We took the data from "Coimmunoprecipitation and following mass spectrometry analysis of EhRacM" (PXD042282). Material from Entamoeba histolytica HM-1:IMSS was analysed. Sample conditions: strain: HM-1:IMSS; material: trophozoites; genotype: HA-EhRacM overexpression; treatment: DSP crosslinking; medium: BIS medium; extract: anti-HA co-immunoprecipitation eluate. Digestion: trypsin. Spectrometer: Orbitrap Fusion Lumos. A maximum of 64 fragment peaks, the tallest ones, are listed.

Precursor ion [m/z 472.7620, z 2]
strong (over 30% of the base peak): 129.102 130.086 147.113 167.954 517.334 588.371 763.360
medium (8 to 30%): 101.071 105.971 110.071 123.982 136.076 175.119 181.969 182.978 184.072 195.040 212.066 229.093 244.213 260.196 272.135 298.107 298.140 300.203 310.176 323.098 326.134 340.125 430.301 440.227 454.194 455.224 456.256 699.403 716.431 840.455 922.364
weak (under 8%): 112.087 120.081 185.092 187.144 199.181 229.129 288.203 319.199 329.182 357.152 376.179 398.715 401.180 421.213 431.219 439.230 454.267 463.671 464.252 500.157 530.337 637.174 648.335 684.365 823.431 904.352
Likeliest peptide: NNQASGIIK (almost certain)
Mods: none
Chemical formula: C39H69N13O14
Monoisotopic mass: 943.5087 Da
Source protein: Rap-GAP domain-containing protein (EHI_138990, B1N3Q0)
Residues: 1038-1046
Species: Entamoeba histolytica
Order not fixed by the main ion series: G6-I7
Marked peaks: 147.113 -> y(1), 260.196 -> y(2), 430.301 -> y(4), 517.334 -> y(5), 588.371 -> y(6), 716.431 -> y(7), 229.093 -> b(2), 357.152 -> b(3), 129.102 -> y(1)-18, 130.086 -> y(1)-17, 699.403 -> y(7)-17, 212.066 -> b(2)-17, 340.125 -> b(3)-17, 464.252 -> p-17^2, 329.182 -> internal-ASGI, 401.180 -> internal-NQAS, 101.071 -> Q immonium